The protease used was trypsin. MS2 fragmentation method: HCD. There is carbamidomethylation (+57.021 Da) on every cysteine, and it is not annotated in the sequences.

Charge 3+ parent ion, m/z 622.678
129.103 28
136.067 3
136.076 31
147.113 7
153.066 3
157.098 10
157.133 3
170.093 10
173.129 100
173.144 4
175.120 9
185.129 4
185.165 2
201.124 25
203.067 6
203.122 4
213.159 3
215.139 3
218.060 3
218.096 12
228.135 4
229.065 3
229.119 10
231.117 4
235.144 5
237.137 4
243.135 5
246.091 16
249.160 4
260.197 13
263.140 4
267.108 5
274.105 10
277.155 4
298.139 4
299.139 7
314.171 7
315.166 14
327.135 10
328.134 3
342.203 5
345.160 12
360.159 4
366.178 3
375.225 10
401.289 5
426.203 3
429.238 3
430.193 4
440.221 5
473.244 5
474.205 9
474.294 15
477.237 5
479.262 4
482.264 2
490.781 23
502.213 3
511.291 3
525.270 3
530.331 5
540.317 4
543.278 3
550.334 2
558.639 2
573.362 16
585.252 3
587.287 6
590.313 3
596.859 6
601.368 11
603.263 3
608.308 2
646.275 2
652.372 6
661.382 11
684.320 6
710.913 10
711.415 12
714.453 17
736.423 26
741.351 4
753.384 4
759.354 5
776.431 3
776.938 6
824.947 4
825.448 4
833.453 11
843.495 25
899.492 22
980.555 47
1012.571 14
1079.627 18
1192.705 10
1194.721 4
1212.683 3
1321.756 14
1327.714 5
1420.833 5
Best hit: SINMVELVHELAELLR (99%)
PTMs: none
Formula: C82H140N22O25S
Explained intensity: 60%
Neutral mass: 1865.012 Da
Order taken from the database: S1-I2
Annotated peaks:
a2	173.129
y8	980.555
y7	843.495
b2	201.124
y8++	490.781
y9	1079.627
y6	714.453
int NM	246.091
y11	1321.756
b3	315.166
int NM-CO	218.096
int NMV	345.160
y12++ 13C	711.415
y14++	833.453
y5	601.368
y11++	661.382
int VE	229.119
y12++	710.913
y10	1192.705
int NMVE	474.205
y1	175.120
int ELA	314.171
y11-H2O++	652.372
y10++	596.859
int HE	267.108
y4	530.331
y12	1420.833
int EL	243.135
int MVEL	473.244
int VEL	342.203
y3	401.289
int ELVH	479.262
y14-NH3++ 13C	825.448
b3-NH3	298.139
int VH	237.137
int MVE	360.159
int IN	228.135
y14-NH3++	824.947
int LA	185.129
int MV-CO	203.122
int MV	231.117
y9++	540.317
int VHE	366.178
int LV	213.159
int EL-CO	215.139
y13++	776.431
int LA-CO	157.133
y8-NH3++	482.264
int LV-CO	185.165